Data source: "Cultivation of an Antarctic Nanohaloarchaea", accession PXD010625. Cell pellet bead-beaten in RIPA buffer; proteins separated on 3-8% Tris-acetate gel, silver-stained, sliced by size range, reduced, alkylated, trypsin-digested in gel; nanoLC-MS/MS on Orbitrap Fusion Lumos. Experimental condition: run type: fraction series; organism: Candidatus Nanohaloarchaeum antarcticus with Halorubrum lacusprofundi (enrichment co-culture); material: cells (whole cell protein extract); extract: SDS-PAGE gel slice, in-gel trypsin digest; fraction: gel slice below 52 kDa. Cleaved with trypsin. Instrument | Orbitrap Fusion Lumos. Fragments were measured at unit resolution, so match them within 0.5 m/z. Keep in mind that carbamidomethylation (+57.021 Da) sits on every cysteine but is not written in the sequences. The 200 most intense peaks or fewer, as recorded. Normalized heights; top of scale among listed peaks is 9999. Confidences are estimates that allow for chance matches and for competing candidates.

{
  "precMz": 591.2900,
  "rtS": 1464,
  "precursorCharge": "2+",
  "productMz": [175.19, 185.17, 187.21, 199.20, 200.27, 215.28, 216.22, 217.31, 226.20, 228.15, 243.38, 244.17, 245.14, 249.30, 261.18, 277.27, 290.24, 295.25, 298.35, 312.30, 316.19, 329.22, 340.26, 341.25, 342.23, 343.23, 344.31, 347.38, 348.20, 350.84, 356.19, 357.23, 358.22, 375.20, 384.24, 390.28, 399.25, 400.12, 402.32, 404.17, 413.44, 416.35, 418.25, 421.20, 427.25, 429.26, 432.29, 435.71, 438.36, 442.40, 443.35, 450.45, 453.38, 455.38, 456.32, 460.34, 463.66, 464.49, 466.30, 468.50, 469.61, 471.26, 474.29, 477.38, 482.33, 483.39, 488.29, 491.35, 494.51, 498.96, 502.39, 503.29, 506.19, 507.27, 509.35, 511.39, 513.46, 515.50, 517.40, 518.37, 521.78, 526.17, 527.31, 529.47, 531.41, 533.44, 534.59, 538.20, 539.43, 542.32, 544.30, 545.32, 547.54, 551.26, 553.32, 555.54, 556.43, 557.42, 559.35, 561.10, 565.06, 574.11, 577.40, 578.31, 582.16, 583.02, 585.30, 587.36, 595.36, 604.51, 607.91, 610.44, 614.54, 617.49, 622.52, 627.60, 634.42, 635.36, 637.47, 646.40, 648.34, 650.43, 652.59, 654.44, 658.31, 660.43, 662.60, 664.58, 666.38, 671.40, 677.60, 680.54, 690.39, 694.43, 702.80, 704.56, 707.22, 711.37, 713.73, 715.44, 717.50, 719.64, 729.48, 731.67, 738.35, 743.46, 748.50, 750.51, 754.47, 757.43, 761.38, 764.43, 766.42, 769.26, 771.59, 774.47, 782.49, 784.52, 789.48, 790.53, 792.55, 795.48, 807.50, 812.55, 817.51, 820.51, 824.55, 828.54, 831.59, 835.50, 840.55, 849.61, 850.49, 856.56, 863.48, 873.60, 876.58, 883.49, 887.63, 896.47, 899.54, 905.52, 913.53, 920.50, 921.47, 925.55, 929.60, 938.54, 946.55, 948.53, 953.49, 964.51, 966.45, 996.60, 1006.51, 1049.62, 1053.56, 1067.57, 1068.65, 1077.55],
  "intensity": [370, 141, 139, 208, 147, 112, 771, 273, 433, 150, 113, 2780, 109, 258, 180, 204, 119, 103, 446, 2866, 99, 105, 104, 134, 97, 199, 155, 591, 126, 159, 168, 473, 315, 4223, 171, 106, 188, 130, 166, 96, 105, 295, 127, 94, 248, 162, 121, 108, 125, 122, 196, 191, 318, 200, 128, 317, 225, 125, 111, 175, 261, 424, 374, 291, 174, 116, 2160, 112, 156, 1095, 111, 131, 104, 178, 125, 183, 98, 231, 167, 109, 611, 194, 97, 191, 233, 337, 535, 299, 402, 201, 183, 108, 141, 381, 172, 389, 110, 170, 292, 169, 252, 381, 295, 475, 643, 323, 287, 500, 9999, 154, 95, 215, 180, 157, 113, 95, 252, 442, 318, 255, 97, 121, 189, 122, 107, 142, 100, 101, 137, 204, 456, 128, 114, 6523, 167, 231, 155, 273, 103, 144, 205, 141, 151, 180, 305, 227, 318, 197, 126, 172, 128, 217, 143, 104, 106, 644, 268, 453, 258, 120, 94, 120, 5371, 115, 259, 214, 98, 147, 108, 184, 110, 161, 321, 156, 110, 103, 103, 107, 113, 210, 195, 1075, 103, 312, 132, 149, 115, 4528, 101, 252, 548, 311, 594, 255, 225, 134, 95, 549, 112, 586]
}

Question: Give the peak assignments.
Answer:
175.19	y1
216.22	a2
226.20	b2-H2O
244.17	b2
312.30	y2
357.23	b3-H2O
375.20	b3
427.25	y3
460.34	a4
471.26	b4-NH3
488.29	b4
577.40	y5-H2O
578.31	y5-NH3
587.36	b5
595.36	y5
694.43	y6
789.48	y7-H2O
790.53	y7-H2O 13C
807.50	y7
920.50	y8-H2O
921.47	y8-H2O 13C
938.54	y8
1067.57	y9
1068.65	y9 13C

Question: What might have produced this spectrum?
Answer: NEMIVPADHR, probability 99%

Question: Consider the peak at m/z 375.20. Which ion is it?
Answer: Ion b3 is the peak at m/z 375.20: the first 3 residues (NEM), charge 1+.